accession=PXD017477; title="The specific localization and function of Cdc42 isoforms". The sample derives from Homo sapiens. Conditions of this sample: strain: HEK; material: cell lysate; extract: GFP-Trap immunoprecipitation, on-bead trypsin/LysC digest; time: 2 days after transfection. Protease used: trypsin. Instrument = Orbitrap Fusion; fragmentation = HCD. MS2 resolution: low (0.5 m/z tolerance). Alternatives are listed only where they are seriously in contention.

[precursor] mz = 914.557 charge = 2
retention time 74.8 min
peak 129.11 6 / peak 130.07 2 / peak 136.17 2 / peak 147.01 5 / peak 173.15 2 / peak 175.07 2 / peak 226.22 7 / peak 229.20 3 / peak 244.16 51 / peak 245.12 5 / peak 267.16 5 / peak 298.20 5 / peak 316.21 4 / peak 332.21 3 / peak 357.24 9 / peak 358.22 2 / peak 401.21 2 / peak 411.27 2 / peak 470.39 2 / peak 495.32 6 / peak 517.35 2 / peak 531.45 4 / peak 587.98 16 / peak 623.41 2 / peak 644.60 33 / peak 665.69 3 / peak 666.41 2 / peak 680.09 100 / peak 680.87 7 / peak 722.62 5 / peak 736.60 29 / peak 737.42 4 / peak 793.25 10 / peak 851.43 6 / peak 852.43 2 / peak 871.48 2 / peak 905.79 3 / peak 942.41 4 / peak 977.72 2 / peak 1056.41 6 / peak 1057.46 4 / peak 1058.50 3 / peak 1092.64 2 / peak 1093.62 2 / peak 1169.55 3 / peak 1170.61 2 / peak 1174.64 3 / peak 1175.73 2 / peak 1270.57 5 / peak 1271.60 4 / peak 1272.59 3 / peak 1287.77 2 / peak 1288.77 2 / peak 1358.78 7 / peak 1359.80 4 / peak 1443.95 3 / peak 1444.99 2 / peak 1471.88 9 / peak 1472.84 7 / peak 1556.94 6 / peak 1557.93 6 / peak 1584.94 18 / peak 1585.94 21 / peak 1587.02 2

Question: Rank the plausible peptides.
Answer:
1. HEILSRDPLLLAIIPK: 0.99

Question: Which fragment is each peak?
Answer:
| m/z | ion |
|---|---|
| 680.09 | b12++ |
| 244.16 | y2 |
| 644.60 | b11++ |
| 736.60 | b13++ or b6 |
| 1585.94 | b14 13C |
| 1584.94 | b14 |
| 587.98 | b10++ |
| 793.25 | b14++ |
| 357.24 | y3 |
| 1471.88 | b13 |
| 1472.84 | b13 13C |
| 1358.78 | b12 |
| 226.22 | y2-H2O |
| 129.11 | y1-H2O |
| 851.43 | b7 |
| 1556.94 | a14 |
| 147.01 | y1 |
| 267.16 | b2 |
| 1359.80 | b12 13C |
| 1174.64 | b10 |
| 905.79 | parent-H2O++ |
| 1443.95 | a13 |
| 1287.77 | b11 |
| 1092.64 | y10 |
| 470.39 | y4 |
| 358.22 | y3 13C |
| 852.43 | b7 13C |
| 977.72 | y9 |
| 1288.77 | b11 13C |
| 1175.73 | b10 13C |
| 1093.62 | y10 13C |

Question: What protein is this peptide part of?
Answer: Exportin-5 (XPO5, Q9HAV4), residues 381 to 396.

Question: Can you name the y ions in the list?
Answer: y1, y2, y3, y4, y9 and y10.

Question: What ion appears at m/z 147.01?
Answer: It is y1 at m/z 147.01: the last residue (K), charge 1+.